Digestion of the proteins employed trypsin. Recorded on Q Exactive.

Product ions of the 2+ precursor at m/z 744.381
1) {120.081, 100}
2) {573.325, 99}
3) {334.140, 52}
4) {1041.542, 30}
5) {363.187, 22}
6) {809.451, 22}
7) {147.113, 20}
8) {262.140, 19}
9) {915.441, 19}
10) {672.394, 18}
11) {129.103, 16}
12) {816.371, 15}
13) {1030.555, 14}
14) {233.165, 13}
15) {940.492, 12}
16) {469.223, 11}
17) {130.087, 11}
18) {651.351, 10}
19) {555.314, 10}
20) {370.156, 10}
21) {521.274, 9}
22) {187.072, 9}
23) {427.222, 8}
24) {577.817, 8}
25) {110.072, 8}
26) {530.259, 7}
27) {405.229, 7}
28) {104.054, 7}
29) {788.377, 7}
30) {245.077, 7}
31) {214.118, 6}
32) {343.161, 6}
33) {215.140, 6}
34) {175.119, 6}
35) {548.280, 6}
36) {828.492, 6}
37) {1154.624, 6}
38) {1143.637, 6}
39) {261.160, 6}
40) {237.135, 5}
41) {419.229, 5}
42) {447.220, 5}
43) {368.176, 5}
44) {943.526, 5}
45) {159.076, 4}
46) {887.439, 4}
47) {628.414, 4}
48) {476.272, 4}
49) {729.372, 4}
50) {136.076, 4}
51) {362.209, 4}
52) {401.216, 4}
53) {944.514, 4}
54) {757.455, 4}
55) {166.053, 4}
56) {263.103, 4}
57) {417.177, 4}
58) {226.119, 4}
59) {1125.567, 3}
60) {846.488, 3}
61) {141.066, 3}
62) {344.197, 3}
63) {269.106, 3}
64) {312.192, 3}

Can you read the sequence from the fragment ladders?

For the precursor at m/z 744.381 in charge state 2+, the neutral mass is 1486.747 Da.

Take water plus a proton (19.018) as the start and read the y series from the C-terminus:
y1 147.113: +128.095 = K
y2 262.140: +115.027 = D
y3 363.187: +101.047 = T
y4 476.272: +113.085 = L/I
y5 573.325: +97.053 = P
y6 672.394: +99.069 = V
y7 809.451: +137.057 = H
y8 940.492: +131.041 = M
y9 1041.542: +101.050 = T
y10 1154.624: +113.082 = L/I
Interval from the last y ion to the full peptide (MH+): 333.13 = possibly F + W, or M(+15.99) + W

The b-ion series, read from the N-terminus, with a start of 1.007 (one proton):
b 187.072: +186.065 = possibly W, or A + D, or E + G
b 334.140: +147.068 = F
b 447.220: +113.080 = L/I
b 816.371: +369.151 = a stretch that the mass alone does not identify
b 915.441: +99.070 = V

Reading, N- to C-terminus: <gap 186.065>FLTMHVPLTDK (unresolved stretches are given as masses). Mass does not tell L from I, so L stands for either.

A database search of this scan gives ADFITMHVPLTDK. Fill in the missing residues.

186.065 = AD (calculated 186.064)
The peptide's calculated mass is 1486.749 Da.

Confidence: 0.99
Matched peaks:
104.054	imm(M)
110.072	imm(H)
120.081	imm(F)
129.103	y1-H2O
130.087	y1-NH3
147.113	y1
159.076	a2
187.072	b2
215.140	int IT
233.165	int FI-CO
237.135	int HV
261.160	int FI
262.140	y2
263.103	int DF
269.106	int MH
312.192	int PLT
334.140	b3
344.197	int FIT-H2O
362.209	int FIT
363.187	y3
368.176	int MHV
370.156	int TMH
405.229	y7^2
419.229	a4
427.222	int PLTD
447.220	b4
469.223	int TMHV
476.272	y4
521.274	y9^2
530.259	b5-H2O
555.314	y5-H2O
573.325	y5
577.817	y10^2
651.351	y11^2
672.394	y6
788.377	a7
809.451	y7
816.371	b7
887.439	a8
915.441	b8
940.492	y8
1041.542	y9
1154.624	y10